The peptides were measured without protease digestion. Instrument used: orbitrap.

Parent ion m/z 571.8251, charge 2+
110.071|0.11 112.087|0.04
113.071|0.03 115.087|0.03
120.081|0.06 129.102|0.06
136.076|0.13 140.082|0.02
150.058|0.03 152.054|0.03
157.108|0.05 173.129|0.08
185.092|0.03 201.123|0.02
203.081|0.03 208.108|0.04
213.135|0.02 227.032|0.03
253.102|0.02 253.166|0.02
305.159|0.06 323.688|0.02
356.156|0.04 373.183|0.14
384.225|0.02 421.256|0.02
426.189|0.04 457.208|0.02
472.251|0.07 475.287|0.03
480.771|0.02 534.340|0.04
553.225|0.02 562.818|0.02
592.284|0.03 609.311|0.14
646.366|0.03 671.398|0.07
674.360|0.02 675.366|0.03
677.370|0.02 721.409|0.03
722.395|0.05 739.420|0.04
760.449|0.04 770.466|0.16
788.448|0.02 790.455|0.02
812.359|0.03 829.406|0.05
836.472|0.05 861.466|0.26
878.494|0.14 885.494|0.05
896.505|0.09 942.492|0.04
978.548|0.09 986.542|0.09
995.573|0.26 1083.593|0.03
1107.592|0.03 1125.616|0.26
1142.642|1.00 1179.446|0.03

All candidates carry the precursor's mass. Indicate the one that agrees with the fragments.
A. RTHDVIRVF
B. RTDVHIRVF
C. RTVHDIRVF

B, peptide RTDVHIRVF. Matched b and y ions: 8 for A, 12 for B and 8 for C.

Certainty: 0.99
Annotation:
* 110.071 = immonium H
* 112.087 = immonium R-NH3
* 120.081 = immonium F
* 305.159 = b5++
* 356.156 = b3-NH3
* 373.183 = b3
* 421.256 = y3
* 472.251 = b4
* 480.771 = b8-NH3++
* 534.340 = y4
* 562.818 = precursor-H2O++
* 592.284 = b5-NH3
* 609.311 = b5
* 671.398 = y5
* 722.395 = b6
* 770.466 = y6
* 861.466 = b7-NH3
* 878.494 = b7
* 885.494 = y7
* 986.542 = y8
* 1142.642 = precursor